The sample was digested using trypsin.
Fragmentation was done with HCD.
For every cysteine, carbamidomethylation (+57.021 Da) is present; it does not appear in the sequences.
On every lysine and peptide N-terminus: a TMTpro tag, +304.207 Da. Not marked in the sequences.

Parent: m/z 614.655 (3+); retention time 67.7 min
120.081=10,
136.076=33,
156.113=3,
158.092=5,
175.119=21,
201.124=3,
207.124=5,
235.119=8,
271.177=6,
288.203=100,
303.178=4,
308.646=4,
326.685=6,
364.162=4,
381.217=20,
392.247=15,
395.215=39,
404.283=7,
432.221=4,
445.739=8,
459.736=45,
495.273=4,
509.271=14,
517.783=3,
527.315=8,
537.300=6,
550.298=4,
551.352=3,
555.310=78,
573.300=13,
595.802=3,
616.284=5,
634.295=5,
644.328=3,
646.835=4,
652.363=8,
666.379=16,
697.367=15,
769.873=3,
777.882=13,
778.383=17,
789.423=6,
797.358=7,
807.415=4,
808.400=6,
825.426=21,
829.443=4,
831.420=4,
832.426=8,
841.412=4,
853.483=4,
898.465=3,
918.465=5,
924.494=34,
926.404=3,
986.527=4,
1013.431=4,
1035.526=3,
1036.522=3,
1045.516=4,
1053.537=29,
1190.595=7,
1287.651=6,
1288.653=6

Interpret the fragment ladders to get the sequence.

Neutral precursor mass: 1840.943 Da, from m/z 614.655 at charge 3+.

y fragments, read from the C-terminus, starting with one water and one proton (19.018):
y1 175.119: +156.101 = R
y2 288.203: +113.084 = L/I
y4 550.298: +262.095 = a gap that fits D + F, or M + M (order open)
y5 697.367: +147.069 = F
y6 825.426: +128.059 = Q
y7 924.494: +99.068 = V
y8 1053.537: +129.043 = E
y9 1190.595: +137.058 = H
y10 1287.651: +97.056 = P
Subtract the last y ion from the whole peptide (MH+): 554.30 = a gap that fits S + Y, after taking off the terminal +304.21 (order open)

In the b series, reading runs from the N-terminus and begins at a proton (1.007):
b1 392.247: +391.240 = S with the terminal +304.21
b2 555.310: +163.063 = Y
b3 652.363: +97.053 = P
b4 789.423: +137.060 = H
b5 918.465: +129.042 = E

Reading, N- to C-terminus: SYPHEVQF<gap 262.095>LR (unresolved stretches are given as masses). L is written for L/I.

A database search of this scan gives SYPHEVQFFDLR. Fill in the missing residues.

262.095 = FD (calculated 262.095)
Calculated mass 1840.943 Da; observed 1840.943 Da.

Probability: 0.99
Peak identities: 120.081 imm. F, 136.076 imm. Y, 158.092 y_1-NH3, 175.119 y_1, 207.124 internal PH-CO, 235.119 internal PH, 271.177 y_2-NH3, 288.203 y_2, 364.162 internal PHE, 392.247 b_1, 395.215 b_4²⁺, 459.736 b_5²⁺, 509.271 b_6²⁺, 527.315 a_2, 537.300 b_2-H2O, 550.298 y_4, 555.310 b_2, 573.300 b_7²⁺, 595.802 y_9²⁺, 644.328 y_10²⁺, 646.835 b_8²⁺, 652.363 b_3, 697.367 y_5, 777.882 b_10²⁺, 778.383 b_10²⁺+i, 789.423 b_4, 807.415 y_6-H2O, 808.400 y_6-NH3, 825.426 y_6, 918.465 b_5, 924.494 y_7, 1035.526 y_8-H2O, 1036.522 y_8-H2O+i, 1053.537 y_8, 1190.595 y_9, 1287.651 y_10, 1288.653 y_10+i